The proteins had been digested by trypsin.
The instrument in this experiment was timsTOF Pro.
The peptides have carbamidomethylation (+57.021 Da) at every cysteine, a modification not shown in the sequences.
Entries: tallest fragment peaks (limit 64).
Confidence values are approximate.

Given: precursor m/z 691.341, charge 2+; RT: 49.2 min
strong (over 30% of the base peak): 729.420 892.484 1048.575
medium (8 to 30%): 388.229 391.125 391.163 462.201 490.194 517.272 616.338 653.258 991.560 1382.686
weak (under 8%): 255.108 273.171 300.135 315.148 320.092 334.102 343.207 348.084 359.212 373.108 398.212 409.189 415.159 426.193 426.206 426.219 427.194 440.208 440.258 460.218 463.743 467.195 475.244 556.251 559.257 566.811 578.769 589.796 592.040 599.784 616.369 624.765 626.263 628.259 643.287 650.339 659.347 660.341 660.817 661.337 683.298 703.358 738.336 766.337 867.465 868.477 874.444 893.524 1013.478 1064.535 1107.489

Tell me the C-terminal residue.
Arginine [R].

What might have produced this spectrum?
- ADM[Oxidation]GVYLVEVNR | 0.99

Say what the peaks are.
388.229	y(3)
517.272	y(4)
616.338	y(5)
729.420	y(6)
892.484	y(7)
991.560	y(8)
1048.575	y(9)
334.102	b(3)
391.125	b(4)
490.194	b(5)
653.258	b(6)
766.337	b(7)
589.796	y(10)-NH3++
426.193	b(5)-CH4SO
462.201	a(5)
320.092	int. DM[Oxidation]G
467.195	int. M[Oxidation]GVY

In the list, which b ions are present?
b3, b4, b5, b6 and b7.

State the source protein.
Ig-like domain-containing protein (A0A8C9Z7D5, Sander lucioperca), residues 94 to 105.

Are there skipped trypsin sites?
No missed sites.

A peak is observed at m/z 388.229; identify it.
m/z 388.229 corresponds to y(3), i.e. the last 3 residues (VNR), charge 1+.